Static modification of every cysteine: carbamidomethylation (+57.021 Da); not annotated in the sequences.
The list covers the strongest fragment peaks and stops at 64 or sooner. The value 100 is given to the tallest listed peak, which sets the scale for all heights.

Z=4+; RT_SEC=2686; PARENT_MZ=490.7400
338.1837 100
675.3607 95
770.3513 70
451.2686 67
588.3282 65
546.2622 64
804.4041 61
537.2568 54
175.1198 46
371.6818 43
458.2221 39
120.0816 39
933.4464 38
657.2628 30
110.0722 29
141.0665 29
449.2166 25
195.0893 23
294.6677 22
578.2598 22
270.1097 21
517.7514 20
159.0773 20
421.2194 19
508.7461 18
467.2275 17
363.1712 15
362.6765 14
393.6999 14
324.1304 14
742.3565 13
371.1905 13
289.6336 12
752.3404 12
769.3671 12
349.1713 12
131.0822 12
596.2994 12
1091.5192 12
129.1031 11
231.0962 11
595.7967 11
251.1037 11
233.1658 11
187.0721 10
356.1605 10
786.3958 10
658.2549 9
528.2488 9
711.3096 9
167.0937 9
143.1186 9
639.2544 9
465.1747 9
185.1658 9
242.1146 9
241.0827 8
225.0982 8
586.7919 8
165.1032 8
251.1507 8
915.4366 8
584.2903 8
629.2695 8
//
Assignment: GEGHQ(+0.98)FLVGTEESHIYR, 55% / GEGHQFLVGTEESHIYR picked at isotope +1, 35%
Deamidation and a 13C precursor both add about 1 Da.
Organism: Homo sapiens
Observed mass: 1958.931 Da
What each peak is (first sequence): 338.18 is y2, 675.36 is y5, 770.35 is b7, 451.27 is y3, 588.33 is y4, 546.26 is y9++, 804.40 is y6, 537.26 is y9-H2O++, 175.12 is y1, 458.22 is y7-H2O++, 120.08 is immonium F, 933.45 is y7, 657.26 is b6, 110.07 is immonium H, 195.09 is internal GH, 294.67 is y4++, 517.75 is y8++, 159.08 is a2, 508.75 is y8-H2O++, 467.23 is y7++, 393.70 is y6-H2O++, 324.13 is internal EGH, 742.36 is a7, 752.34 is b7-H2O, 596.30 is y10++ isotope, 1091.52 is y9, 595.80 is y10++, 187.07 is b2, 786.40 is y6-H2O, 167.09 is internal GH-CO, 639.25 is b6-H2O, 225.10 is internal SH, 586.79 is y10-H2O++, 251.15 is internal HI, 915.44 is y7-H2O, 629.27 is a6

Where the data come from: The sample was sourced from Homo sapiens. The protease used was trypsin. Method used for fragmentation: HCD.